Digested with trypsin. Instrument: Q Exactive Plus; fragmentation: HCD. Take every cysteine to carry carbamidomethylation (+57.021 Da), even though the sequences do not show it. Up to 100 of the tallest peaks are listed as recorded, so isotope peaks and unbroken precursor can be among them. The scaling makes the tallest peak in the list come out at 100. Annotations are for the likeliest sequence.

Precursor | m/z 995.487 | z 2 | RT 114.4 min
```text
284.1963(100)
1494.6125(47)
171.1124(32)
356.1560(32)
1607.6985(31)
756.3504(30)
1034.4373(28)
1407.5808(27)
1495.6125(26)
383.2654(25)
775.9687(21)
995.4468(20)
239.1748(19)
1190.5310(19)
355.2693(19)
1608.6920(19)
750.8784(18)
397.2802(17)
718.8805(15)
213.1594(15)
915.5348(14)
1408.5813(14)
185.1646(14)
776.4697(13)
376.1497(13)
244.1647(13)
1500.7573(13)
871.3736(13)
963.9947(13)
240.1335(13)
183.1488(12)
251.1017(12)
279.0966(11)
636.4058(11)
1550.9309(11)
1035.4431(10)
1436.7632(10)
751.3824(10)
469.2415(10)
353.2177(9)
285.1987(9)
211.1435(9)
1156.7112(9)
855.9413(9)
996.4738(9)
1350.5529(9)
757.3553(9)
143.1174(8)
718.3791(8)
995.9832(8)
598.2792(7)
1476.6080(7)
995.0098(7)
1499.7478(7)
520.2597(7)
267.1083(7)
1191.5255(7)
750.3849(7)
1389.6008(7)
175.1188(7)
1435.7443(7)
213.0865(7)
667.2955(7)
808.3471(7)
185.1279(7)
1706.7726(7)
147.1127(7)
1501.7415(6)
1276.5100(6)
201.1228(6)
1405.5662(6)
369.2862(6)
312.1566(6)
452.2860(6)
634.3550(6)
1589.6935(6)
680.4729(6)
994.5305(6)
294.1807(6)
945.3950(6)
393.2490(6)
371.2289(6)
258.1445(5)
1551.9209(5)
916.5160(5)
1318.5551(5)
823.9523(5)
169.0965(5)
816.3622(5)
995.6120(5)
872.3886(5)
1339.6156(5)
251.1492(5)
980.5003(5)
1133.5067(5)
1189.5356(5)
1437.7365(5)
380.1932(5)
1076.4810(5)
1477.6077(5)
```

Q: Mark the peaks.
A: 143.12 [a2], 171.11 [b2], 185.13 [internal-AL], 185.16 [internal-LV-28], 201.12 [internal-LS], 213.16 [internal-LV], 240.13 [internal-LSG-18], 251.10 [internal-YD-28], 251.15 [internal-IH], 258.14 [internal-LSG], 267.11 [internal-HE], 279.10 [internal-YD], 284.20 [b3], 285.20 [b3 13C], 355.27 [a4], 356.16 [y3], 380.19 [internal-EIH], 383.27 [b4], 397.28 [internal-ALVL], 469.24 [y4], 598.28 [y5], 756.35 [y7], 757.36 [y7 13C], 871.37 [y8], 1034.44 [y9], 1035.44 [y9 13C], 1133.51 [y10], 1190.53 [y11], 1191.53 [y11 13C], 1350.55 [y12], 1407.58 [y13], 1408.58 [y13 13C], 1476.61 [y14-18], 1477.61 [y14-18 13C], 1494.61 [y14], 1495.61 [y14 13C], 1589.69 [y15-18], 1607.70 [y15], 1608.69 [y15 13C], 1706.77 [y16]

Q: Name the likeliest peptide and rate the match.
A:
1. VALVLSGCGVYDGTEIHEA - 0.99

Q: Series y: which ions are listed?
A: y3, y4, y5, y7, y8, y9, y10, y11, y12, y13, y14, y15 and y16.

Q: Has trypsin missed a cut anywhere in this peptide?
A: It has none.

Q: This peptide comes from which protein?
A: Glutamine amidotransferase-like class 1 domain-containing protein 3, mitochondrial (Gatd3, Q9D172), residues 43 to 61 (other genes whose proteins hold it: 1).

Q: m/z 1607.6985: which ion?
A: At m/z 1607.6985: y15, corresponding to the last 15 residues (LSGCGVYDGTEIHEA), charge 1+.